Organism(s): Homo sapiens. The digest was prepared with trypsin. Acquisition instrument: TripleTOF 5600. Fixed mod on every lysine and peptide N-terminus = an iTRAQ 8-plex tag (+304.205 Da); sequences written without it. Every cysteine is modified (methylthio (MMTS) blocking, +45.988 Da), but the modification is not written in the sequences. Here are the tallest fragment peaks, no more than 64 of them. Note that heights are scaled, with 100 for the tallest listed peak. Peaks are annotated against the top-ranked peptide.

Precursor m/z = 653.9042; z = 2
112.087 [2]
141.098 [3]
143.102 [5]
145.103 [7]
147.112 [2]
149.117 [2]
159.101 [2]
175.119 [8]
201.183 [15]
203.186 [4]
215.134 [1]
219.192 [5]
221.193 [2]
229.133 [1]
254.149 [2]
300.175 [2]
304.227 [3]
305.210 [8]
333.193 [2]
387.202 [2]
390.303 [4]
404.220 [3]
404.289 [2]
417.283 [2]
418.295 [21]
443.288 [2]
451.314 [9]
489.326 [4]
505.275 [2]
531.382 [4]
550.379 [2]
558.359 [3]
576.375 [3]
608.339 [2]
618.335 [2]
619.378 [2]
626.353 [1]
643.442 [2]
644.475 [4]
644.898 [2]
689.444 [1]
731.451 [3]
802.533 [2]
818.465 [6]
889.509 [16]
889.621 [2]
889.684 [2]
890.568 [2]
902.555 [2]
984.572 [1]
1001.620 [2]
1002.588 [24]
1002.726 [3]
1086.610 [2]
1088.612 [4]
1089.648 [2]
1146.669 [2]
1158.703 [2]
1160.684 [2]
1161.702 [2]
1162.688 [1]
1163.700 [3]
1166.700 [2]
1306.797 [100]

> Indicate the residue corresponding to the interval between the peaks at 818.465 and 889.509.
The step is 71.044; alanine (A) has residue mass 71.037 and matches it.

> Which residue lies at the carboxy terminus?
Residue: arginine (R).

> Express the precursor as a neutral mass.
1305.794 Da, obtained as 2 × (m/z − 1.00728).

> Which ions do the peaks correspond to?
112.09 = R-NH3 immonium; 175.12 = y1; 229.13 = y2-NH3; 305.21 = intact tag; 387.20 = y4-NH3; 390.30 = a1; 404.22 = y4; 418.30 = b1; 489.33 = b2; 505.28 = y5; 558.36 = b3-H2O; 576.38 = b3; 644.90 = prec-H2O 2+; 689.44 = b4; 731.45 = y7; 802.53 = b5; 818.47 = y8; 889.51 = y9; 1306.80 = prec

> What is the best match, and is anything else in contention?
LASILTSAAR (high, 99%)

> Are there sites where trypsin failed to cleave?
No, none.

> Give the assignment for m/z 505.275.
m/z 505.275 represents y5, namely the last 5 residues (TSAAR), charge 1+.

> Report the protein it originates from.
Bifunctional coenzyme A synthase (COASY, Q13057), residues 22 to 31.

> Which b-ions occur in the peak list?
b1, b2, b3, b4 and b5.